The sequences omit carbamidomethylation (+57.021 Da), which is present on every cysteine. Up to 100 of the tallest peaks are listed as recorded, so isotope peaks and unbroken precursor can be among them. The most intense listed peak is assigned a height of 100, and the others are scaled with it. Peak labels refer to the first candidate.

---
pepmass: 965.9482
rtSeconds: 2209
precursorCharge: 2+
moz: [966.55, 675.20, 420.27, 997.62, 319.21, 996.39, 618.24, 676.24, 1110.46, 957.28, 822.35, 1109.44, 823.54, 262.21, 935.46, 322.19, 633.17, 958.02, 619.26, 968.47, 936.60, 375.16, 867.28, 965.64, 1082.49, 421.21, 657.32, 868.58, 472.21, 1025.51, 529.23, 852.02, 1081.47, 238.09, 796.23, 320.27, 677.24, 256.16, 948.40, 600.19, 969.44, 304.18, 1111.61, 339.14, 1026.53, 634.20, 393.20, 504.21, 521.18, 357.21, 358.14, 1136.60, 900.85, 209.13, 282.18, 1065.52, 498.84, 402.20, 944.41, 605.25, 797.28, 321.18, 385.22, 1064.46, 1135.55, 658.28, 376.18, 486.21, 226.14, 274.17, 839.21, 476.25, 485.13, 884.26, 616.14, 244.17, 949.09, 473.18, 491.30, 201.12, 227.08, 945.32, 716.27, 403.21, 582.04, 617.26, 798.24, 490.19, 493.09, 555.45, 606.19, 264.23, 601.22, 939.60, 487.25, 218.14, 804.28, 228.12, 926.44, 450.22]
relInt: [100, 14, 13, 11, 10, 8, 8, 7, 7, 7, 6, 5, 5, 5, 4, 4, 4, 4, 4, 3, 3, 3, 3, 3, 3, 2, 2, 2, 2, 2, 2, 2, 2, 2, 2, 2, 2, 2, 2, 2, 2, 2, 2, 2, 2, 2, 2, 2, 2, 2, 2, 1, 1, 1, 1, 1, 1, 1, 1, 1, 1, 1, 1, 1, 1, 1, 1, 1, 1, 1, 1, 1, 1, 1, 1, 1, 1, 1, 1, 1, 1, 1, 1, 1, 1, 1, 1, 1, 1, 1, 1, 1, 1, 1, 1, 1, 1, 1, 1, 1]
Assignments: 262.21 y2 +DK, 319.21 y3 +G, 420.27 y4 +T, 521.18 y5 +T, 618.24 y6 +P, 675.20 y7 +G, 822.35 y8 +F, 935.46 y9 +L, 1064.46 y10 +E, 1135.55 y11 +A, 375.16 b3 +MSR, 504.21 b4 +E, 633.17 b5 +E, 796.23 b6 +Y, 867.28 b7 +A, 996.39 b8 +E, 498.84 b8^2, 1109.44 b9 +L, 244.17 y2-H2O, 402.20 y4-H2O, 804.28 y8-H2O, 201.12 b2-H2O, 357.21 b3-H2O, 486.21 b4-H2O, 616.14 b5-NH3, 476.25 a4, 605.25 a5, 1081.47 a9, 957.28 precursor-H2O^2, 376.18 b3 isotope, 421.21 y4 isotope, 619.26 y6 isotope, 634.20 b5 isotope, 676.24 y7 isotope, 936.60 y9 isotope
Putative IDs:
1. MSREEYAELFGPTTGDK [confident]
Mods: none | Formula: C83H127N21O30S | Explained intensity: 38% | Bond coverage: 13 of 16 | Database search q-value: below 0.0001

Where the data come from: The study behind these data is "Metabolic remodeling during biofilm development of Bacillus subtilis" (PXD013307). The sample was sourced from Bacillus subtilis subsp. subtilis NCIB 3610 = ATCC 6051 = DSM 10. Sample details: strain: NCIB 3610; material: pellicle biofilm cells; time: 32 h. The protease used was trypsin. Fragmentation by HCD. Fragment masses are of low resolution, good to about 0.5 m/z.